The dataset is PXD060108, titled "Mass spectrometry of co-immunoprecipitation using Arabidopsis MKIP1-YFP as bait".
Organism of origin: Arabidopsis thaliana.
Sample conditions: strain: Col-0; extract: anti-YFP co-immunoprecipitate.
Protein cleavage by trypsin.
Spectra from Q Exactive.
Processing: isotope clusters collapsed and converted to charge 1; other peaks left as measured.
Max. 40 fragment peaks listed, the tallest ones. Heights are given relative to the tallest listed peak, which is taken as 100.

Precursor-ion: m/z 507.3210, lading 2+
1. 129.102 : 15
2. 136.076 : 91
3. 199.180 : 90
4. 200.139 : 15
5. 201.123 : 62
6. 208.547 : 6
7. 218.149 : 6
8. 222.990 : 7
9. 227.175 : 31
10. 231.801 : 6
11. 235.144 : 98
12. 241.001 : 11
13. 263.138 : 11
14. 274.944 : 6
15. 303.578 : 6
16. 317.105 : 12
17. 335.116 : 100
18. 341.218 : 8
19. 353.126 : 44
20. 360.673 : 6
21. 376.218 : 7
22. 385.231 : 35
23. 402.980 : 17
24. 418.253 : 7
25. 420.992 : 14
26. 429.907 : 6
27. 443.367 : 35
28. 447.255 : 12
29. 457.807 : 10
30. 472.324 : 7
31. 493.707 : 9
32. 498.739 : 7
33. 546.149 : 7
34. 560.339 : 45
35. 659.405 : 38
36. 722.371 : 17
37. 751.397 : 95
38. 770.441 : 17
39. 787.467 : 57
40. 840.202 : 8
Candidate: LLQVLAGTAK (prob. 0.99)
Modified residues: none; Calculated mass: 1012.6281 Da; Precursor error: -0.6 ppm; Explained intensity: 40%; Order not fixed by the main ion series: G7-T8, A9-K10
Fragment annotation:
a2 199.180
y2-17 201.123
y8 787.467
y6 560.339
y7 659.405
y8-18^2+ 385.231
b2 227.175
y8-17 770.441
y2-18 200.139
y1-18 129.102
y5 447.255
LQV internal 341.218
y4 376.218
y2 218.149